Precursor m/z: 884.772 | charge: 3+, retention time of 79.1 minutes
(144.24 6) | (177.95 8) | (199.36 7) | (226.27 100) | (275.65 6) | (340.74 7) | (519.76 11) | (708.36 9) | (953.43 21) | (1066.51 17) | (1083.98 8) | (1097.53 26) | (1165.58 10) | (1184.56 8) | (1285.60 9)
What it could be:
#1 TTNVHGDDLIVTTTSPYEQAAFGSK | fairly high, 90%
Mods: none; Chemical formula: C115H178N30O42; Theoretical neutral mass: 2651.2715 Da; Explained intensity: 40%; Protein: MPN domain-containing protein (CHLRE_01g016050v5, A0A2K3E5Q8); Protein's organism: Chlamydomonas reinhardtii; Neutral mass: 2651.294 Da; Residues whose order the peaks leave open: T1-L9, P16-E18, Q19-K25
Peak labels: y7 at 708.36; b9 at 953.43; b10 at 1066.51; y10 at 1097.53; b11 at 1165.58; y11 at 1184.56; y12 at 1285.60

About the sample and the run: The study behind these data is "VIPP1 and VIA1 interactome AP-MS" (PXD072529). Species in the dataset: Synechocystis sp. PCC 6803 and Chlamydomonas reinhardtii. Recorded for this sample: extract: co-immunoprecipitation eluate, in-gel trypsin digest. Proteins were cut into peptides with trypsin. Fragmentation method: HCD.